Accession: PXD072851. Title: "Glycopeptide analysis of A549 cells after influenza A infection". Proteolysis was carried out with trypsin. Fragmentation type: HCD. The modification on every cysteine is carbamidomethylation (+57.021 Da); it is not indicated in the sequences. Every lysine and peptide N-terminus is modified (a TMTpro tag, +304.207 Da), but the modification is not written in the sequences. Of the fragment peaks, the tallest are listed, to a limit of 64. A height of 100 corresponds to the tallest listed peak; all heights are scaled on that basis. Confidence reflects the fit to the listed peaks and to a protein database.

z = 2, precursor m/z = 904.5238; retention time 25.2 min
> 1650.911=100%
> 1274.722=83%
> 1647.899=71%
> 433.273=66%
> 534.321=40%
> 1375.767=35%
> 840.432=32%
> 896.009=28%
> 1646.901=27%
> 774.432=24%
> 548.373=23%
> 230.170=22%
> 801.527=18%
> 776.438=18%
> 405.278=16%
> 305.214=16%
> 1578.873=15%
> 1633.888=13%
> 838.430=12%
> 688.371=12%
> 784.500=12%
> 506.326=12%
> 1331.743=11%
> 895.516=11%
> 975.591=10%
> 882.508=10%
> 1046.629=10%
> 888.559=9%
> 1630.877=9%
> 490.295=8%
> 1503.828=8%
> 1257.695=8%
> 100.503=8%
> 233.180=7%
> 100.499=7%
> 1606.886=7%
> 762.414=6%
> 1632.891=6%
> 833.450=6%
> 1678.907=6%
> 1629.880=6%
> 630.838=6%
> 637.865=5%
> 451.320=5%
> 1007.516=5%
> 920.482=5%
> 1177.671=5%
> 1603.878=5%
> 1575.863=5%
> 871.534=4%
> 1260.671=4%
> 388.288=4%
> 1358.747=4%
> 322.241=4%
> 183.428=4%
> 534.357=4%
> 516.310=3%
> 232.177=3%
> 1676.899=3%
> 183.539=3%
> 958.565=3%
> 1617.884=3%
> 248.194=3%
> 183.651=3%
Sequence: QTPMASSPRPK (0.99)
Modified residues: only the fixed ones | Chemical formula: C66[13C]14H136N18[15N]4O22S | Calculated mass: 1807.0271 Da | Precursor error: +3.3 ppm | Explained intensity: 49% | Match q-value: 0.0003
Assigned peaks:
- y1, 451.32
- y2, 548.37
- y4, 801.53
- y5, 888.56
- y6, 975.59
- y7, 1046.63
- y8, 1177.67
- y9, 1274.72
- y9^2, 637.87
- y10, 1375.77
- b1, 433.27
- b2, 534.32
- b4, 762.41
- b5, 833.45
- b6, 920.48
- b7, 1007.52
- b9, 1260.67
- b9^2, 630.84
- y4-NH3, 784.50
- y5-NH3, 871.53
- y6-NH3, 958.57
- y9-NH3, 1257.70
- y10-NH3, 1358.75
- b2-H2O, 516.31
- a1, 405.28
- a2, 506.33
- prec-H2O^2, 895.52
- prec-NH3^2, 896.01
- cleaved tag, 305.21